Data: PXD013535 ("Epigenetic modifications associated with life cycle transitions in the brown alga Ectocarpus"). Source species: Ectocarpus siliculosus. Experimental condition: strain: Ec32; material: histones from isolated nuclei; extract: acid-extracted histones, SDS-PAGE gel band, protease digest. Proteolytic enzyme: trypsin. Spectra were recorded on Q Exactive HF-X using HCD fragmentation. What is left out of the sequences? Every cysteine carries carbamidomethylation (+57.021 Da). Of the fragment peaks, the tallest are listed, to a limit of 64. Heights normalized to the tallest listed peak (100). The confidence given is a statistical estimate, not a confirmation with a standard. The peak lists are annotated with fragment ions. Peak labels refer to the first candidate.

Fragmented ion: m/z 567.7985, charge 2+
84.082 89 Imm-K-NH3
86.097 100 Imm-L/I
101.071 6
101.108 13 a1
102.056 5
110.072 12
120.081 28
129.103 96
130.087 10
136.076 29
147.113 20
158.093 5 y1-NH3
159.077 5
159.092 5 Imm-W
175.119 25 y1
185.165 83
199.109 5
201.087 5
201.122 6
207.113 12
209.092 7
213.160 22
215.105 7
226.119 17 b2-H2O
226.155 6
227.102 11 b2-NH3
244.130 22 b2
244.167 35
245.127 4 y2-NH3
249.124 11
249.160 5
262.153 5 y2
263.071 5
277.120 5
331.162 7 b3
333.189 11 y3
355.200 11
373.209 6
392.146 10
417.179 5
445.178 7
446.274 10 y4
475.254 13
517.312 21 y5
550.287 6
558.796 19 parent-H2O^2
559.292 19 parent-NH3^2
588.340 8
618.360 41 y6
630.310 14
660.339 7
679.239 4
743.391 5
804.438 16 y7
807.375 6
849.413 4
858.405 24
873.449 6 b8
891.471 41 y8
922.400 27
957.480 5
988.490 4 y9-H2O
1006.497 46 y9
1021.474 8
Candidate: KDSWTALASR
Probability: 0.99
Could also be: none in contention
Modifications: none | Chemical formula: C49H79N15O16 | Calculated mass: 1133.5829 Da | Cleavages seen: 9 of 9 | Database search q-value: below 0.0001 | From protein: DEP domain-containing protein (Esi_0120_0001, D7FIE7) | Protein positions: 118-127 | Species: Ectocarpus siliculosus | Precursor neutral mass: 1133.582 Da | Order not fixed by the main ion series: none